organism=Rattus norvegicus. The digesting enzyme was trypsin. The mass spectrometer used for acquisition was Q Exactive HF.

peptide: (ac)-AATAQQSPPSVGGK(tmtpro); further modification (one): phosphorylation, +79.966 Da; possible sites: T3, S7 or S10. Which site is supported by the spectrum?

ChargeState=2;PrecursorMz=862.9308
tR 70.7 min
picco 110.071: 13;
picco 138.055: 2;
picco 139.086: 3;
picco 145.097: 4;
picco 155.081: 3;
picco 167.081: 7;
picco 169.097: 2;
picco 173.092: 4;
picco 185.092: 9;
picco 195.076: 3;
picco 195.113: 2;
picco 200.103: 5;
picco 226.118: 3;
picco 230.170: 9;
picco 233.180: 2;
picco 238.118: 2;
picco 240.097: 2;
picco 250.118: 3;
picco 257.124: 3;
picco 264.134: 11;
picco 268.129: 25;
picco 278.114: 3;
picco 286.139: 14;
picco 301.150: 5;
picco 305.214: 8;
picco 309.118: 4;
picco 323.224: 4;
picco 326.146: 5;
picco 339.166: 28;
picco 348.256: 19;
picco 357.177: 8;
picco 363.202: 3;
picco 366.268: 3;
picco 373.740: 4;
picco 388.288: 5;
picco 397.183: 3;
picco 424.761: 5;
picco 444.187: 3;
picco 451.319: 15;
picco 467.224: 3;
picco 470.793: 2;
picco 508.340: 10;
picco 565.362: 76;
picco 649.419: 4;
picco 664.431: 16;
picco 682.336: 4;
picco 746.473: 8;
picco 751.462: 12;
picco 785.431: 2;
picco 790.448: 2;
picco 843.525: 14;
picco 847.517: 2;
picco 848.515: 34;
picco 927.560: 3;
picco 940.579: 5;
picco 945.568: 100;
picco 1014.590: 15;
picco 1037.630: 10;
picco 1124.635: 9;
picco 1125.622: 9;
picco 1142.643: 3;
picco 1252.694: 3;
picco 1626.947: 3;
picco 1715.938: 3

Judged by y5 at 751.462, y6 at 848.515 and y7 at 945.568, the fit is to S7 and not to S10. b3 at 286.139 and b4 at 357.177 will fit S7 but will not fit T3. Modification site S7, peptide (ac)-AATAQQS(ph)PPSVGGK(tmtpro).

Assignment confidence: high, 99%
Annotation: 145.097: int(AT-CO) | 155.081: int(AT-H2O) | 167.081: b2-H2O | 173.092: int(AT) | 185.092: b2 | 195.113: int(PP) | 200.103: int(AQ) | 257.124: int(QQ) | 268.129: b3-H2O | 286.139: b3 | 301.150: int(TAQ) | 305.214: whole tag | 339.166: b4-H2O | 357.177: b4 | 451.319: y1 | 467.224: b5-H2O | 508.340: y2 | 565.362: y3 | 664.431: y4 | 751.462: y5 | 848.515: y6 | 927.560: y7-H2O | 945.568: y7 | 1014.590: y8-H3PO4 | 1142.643: y9-H3PO4